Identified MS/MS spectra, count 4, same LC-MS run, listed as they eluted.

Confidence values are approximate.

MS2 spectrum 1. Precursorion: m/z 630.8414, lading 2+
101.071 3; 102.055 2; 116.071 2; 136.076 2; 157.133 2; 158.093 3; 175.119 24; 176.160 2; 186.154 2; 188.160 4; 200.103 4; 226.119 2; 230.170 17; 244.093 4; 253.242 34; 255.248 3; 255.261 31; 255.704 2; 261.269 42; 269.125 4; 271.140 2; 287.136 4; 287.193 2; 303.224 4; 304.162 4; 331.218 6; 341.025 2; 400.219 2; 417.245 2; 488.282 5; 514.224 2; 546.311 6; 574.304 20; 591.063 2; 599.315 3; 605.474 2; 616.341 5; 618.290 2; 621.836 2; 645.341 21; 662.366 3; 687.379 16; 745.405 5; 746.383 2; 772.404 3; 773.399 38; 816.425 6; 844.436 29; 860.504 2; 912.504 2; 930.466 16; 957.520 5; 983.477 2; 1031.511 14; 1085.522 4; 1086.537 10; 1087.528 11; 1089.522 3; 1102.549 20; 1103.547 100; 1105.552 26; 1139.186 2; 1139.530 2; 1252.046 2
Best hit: [TMT6plex]-TNEAQAIER
ID confidence: 99%
Ion assignments:
m/z 101.07: Imm-Q
m/z 102.06: Imm-E
m/z 158.09: y(1)-NH3
m/z 175.12: y(1)
m/z 230.17: cleaved tag
m/z 271.14: int(AQA)
m/z 287.14: y(2)-NH3
m/z 303.22: a(1)
m/z 304.16: y(2)
m/z 331.22: b(1)
m/z 400.22: y(3)-NH3
m/z 417.25: y(3)
m/z 488.28: y(4)
m/z 546.31: a(3)
m/z 574.30: b(3)
m/z 599.32: y(5)-NH3
m/z 616.34: y(5)
m/z 621.84: prec-H2O 2+
m/z 645.34: b(4)
m/z 687.38: y(6)
m/z 745.41: a(5)
m/z 773.40: b(5)
m/z 816.43: y(7)
m/z 844.44: b(6)
m/z 930.47: y(8)
m/z 957.52: b(7)

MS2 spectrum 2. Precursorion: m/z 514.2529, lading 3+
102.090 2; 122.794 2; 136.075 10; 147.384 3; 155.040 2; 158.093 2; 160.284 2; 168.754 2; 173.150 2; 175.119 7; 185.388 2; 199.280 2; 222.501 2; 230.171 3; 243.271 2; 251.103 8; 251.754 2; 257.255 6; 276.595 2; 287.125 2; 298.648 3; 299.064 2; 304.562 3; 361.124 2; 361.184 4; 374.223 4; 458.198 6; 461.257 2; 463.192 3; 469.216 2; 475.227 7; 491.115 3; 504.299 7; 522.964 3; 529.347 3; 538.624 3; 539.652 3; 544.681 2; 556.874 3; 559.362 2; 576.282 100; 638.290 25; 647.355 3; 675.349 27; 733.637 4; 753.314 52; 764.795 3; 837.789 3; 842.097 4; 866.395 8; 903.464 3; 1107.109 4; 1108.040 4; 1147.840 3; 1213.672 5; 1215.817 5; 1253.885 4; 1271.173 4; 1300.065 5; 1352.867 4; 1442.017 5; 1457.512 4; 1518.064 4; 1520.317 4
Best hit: [TMT6plex]-GSSDVIDYNGER
ID confidence: 99%
Ion assignments:
m/z 136.08: Imm-Y
m/z 158.09: y(1)-NH3
m/z 175.12: y(1)
m/z 230.17: cleaved tag
m/z 361.18: y(3)
m/z 374.22: b(2)
m/z 458.20: y(4)-NH3
m/z 461.26: b(3)
m/z 475.23: y(4)
m/z 576.28: b(4)
m/z 638.29: y(5)
m/z 647.36: a(5)
m/z 675.35: b(5)
m/z 753.31: y(6)
m/z 866.40: y(7)
m/z 903.46: b(7)

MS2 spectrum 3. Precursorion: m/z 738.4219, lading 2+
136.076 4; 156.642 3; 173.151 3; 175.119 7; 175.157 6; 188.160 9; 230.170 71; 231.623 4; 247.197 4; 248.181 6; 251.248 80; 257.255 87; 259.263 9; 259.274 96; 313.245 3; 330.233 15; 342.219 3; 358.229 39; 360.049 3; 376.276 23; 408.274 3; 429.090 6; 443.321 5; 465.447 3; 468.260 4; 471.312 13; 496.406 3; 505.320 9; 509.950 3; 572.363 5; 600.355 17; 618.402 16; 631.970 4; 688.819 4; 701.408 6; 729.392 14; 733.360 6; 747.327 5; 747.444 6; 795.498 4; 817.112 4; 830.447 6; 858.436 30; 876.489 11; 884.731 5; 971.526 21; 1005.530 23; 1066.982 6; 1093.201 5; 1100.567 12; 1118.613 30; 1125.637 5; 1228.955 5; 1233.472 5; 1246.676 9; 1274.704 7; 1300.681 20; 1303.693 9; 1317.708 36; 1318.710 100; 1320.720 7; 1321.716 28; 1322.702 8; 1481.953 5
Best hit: [TMT6plex]-QLEEELEK[TMT6plex]
ID confidence: 95%
Ion assignments:
m/z 230.17: cleaved tag
m/z 330.23: a(1)
m/z 358.23: b(1)
m/z 376.28: y(1)
m/z 443.32: a(2)
m/z 471.31: b(2)
m/z 505.32: y(2)
m/z 572.36: a(3)
m/z 600.36: b(3)
m/z 618.40: y(3)
m/z 701.41: a(4)
m/z 729.39: b(4)
m/z 747.44: y(4)
m/z 830.45: a(5)
m/z 858.44: b(5)
m/z 876.49: y(5)
m/z 971.53: b(6)
m/z 1005.53: y(6)
m/z 1100.57: b(7)
m/z 1118.61: y(7)

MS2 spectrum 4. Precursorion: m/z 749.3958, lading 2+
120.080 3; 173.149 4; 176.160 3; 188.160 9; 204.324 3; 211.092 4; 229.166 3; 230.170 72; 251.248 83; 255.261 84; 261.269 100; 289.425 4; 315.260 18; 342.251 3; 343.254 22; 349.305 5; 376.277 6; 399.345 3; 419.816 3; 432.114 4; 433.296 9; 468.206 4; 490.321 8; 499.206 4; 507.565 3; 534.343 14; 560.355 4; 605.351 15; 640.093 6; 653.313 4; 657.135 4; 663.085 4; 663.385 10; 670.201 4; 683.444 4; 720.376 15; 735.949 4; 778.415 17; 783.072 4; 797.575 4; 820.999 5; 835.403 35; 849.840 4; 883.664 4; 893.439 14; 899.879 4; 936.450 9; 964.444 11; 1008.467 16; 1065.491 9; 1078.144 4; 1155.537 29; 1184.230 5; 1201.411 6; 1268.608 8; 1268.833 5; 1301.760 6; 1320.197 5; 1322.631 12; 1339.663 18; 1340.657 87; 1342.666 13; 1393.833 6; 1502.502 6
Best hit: [TMT6plex]-LFDDDETGK[TMT6plex]
ID confidence: 99%
Ion assignments:
m/z 120.08: Imm-F
m/z 230.17: cleaved tag
m/z 315.26: a(1)
m/z 343.25: b(1)
m/z 376.28: y(1)
m/z 433.30: y(2)
m/z 490.32: b(2)
m/z 534.34: y(3)
m/z 605.35: b(3)
m/z 663.39: y(4)
m/z 720.38: b(4)
m/z 778.42: y(5)
m/z 835.40: b(5)
m/z 893.44: y(6)
m/z 936.45: a(6)
m/z 964.44: b(6)
m/z 1008.47: y(7)
m/z 1065.49: b(7)
m/z 1155.54: y(8)

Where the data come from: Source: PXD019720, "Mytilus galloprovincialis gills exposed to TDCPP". Biological source: Mytilus galloprovincialis. Sample conditions: run type: fraction series; material: gills; mixed conditions: control, solvent control (acetone) and TDCPP 10 µg/L at 7 and 28 days; extract: high pH reversed-phase peptide fraction; fraction: fraction 1. Proteins were proteolysed with trypsin. Instrument of acquisition: LTQ Orbitrap Elite.